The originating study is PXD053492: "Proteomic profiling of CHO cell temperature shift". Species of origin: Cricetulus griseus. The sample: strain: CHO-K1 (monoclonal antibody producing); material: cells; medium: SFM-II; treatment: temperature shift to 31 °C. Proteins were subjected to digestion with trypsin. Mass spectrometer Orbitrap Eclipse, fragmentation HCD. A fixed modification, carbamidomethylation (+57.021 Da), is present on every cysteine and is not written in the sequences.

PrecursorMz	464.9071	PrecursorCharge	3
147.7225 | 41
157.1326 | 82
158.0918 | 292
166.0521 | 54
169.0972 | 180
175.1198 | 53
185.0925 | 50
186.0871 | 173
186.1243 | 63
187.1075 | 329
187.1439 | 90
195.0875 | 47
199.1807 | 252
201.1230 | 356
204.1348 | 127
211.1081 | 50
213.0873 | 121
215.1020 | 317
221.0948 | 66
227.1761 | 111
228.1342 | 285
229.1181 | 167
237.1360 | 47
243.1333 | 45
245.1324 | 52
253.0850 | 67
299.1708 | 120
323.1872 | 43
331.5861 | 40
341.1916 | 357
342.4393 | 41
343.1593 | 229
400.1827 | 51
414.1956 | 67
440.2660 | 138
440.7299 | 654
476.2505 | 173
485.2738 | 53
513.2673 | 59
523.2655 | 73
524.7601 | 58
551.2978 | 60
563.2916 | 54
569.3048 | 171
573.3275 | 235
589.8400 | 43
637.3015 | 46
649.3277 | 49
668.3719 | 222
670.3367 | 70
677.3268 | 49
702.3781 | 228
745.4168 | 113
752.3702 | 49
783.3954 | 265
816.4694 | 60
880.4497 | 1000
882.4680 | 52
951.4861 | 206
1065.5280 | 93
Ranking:
#1 VDINAPDVEVHGK - 0.99
PTMs: none
Molecular formula: C60H97N17O21
Mass error: -3.6 ppm
Matched intensity: 75%
Bond coverage: 10 of 12
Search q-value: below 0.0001
Precursor neutral mass: 1391.699 Da
Identified fragments:
- y2, 204.1348
- y3, 341.1916
- y4, 440.2660
- y5, 569.3048
- y6, 668.3719
- y7, 783.3954
- y8, 880.4497
- y8^2, 440.7299
- y9, 951.4861
- y9^2, 476.2505
- y10, 1065.5280
- b2, 215.1020
- b5, 513.2673
- y2-18, 186.1243
- y5-18, 551.2978
- y10-17^2, 524.7601
- a2, 187.1075
- a5, 485.2738
- internal-NA-28, 158.0918
- internal-AP, 169.0972
- internal-PD-28, 185.0925
- internal-NA, 186.0871
- internal-HG, 195.0875
- internal-DI-28, 201.1230
- internal-PD, 213.0873
- internal-IN, 228.1342
- internal-DI, 229.1181
- internal-VH, 237.1360
- internal-INA, 299.1708
- internal-DIN, 343.1593
- internal-DINA, 414.1956
- internal-PDVEVH, 677.3268